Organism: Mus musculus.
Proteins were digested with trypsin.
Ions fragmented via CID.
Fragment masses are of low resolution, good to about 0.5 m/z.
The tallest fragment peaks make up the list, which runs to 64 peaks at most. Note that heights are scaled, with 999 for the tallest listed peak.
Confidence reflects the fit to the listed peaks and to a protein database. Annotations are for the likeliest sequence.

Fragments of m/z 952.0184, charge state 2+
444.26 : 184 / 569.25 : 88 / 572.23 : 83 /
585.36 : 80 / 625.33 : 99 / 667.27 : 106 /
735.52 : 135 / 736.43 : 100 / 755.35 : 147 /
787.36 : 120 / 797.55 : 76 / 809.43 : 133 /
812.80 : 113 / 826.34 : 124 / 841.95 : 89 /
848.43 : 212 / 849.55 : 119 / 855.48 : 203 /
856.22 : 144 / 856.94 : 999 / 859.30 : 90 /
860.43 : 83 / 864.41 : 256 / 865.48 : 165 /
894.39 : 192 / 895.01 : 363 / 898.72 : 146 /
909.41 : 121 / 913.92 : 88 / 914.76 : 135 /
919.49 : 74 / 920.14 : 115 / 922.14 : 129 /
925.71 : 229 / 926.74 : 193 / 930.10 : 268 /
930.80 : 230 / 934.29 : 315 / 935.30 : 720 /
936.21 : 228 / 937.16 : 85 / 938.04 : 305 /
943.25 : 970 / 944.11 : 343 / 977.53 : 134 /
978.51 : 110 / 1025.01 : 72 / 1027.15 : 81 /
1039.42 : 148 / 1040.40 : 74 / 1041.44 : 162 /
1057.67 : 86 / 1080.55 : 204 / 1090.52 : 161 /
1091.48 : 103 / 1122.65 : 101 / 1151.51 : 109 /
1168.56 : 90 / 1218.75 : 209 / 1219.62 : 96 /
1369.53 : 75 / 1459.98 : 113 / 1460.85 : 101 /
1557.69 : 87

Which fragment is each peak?
444.26: y4; 572.23: y5 +K; 735.52: y6 +Y; 848.43: y7 +I; 977.53: y8 +E; 1090.52: y9 +L; 1218.75: y10 +K; 859.30: y15^2+; 1168.56: b11; 667.27: b7-18; 909.41: b9-17; 1151.51: b11-17; 943.25: precursor-18^2+; 849.55: y7 M+1; 1091.48: y9 M+1; 1219.62: y10 M+1

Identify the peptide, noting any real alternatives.
1. DASGPKEKLEIYKPTAR (confident)

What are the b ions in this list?
b11.

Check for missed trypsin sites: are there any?
The count is 2, after K6 and K8.

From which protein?
Isthmin-1 (Ism1, A2ATD1), residues 340 to 356.